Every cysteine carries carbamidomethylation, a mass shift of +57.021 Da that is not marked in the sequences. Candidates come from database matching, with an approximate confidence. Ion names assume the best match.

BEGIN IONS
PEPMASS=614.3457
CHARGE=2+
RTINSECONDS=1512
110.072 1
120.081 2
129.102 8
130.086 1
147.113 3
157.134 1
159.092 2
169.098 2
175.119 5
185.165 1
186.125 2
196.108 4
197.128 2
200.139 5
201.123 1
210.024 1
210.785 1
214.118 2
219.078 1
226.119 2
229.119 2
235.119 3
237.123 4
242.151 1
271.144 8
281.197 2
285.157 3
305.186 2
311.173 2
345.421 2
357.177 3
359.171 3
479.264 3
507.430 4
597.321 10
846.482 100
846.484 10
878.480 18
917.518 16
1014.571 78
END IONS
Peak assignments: 175.12: y(1)+, 846.48: y(7)+, 917.52: y(8)+, 1014.57: y(9)+, 214.12: b(2)+, 311.17: b(3)+, 479.26: b(5)+, 196.11: b(2)-H2O+, 186.13: a(2)+, 359.17: int(PNF), 120.08: immonium F
What it could be: {"(+27.99)-GKPAPNFIVTR": "80%", "other": "20%"}
Neutral mass: 1226.677 Da

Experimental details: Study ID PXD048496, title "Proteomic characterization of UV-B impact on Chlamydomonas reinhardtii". Species sampled: Chlamydomonas reinhardtii. The sample: material: cells, membrane-enriched pellet; treatment: control (UV-B blocked); time: 16 h; medium: High Salt Medium. Proteolytic enzyme: trypsin. The measurements were made on Q Exactive HF.